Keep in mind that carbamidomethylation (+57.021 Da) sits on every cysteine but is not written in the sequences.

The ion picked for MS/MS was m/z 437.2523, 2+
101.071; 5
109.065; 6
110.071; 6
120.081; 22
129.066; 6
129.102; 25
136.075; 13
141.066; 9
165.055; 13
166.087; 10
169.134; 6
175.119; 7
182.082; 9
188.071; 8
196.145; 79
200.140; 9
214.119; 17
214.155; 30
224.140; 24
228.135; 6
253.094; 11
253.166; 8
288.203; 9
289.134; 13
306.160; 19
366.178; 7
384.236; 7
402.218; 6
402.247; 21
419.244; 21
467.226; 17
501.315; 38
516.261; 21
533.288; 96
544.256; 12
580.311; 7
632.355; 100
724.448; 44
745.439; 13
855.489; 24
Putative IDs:
* QLVNIRM - 0.99
Mods: none; Theoretical neutral mass: 872.4902 Da; Mass error: -0.2 ppm; Protein: Vitellogenin-2 (vit-2, P05690); Position in protein: 71-77; Species: Caenorhabditis elegans; Residues the ladder does not order: none
Interpreted peaks: a1 (101.07); internal-NI-CO (200.14); internal-VN (214.12); a2 (214.16); b2-H2O (224.14); internal-NI (228.14); y2-NH3 (289.13); y2 (306.16); internal-NIR (384.24); y3-NH3 (402.22); y3 (419.24); y4-NH3 (516.26); y4 (533.29); y5 (632.36); b6 (724.45); y6 (745.44)

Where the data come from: The sample was prepared from Caenorhabditis elegans. Sample details: strain: syp-4::ha(ie29); gfp::cosa-1(meIs8); genotype: HA-tagged SYP-4, GFP-tagged COSA-1; material: meiotic nuclei from germline; time: young adult (48 hours after L1); medium: peptone-enriched nematode growth medium with E. coli OP50; treatment: bait: anti-HA antibody (SYP-4::HA); extract: anti-HA immunoprecipitation, in-gel digestion. The digest was prepared with chymotrypsin.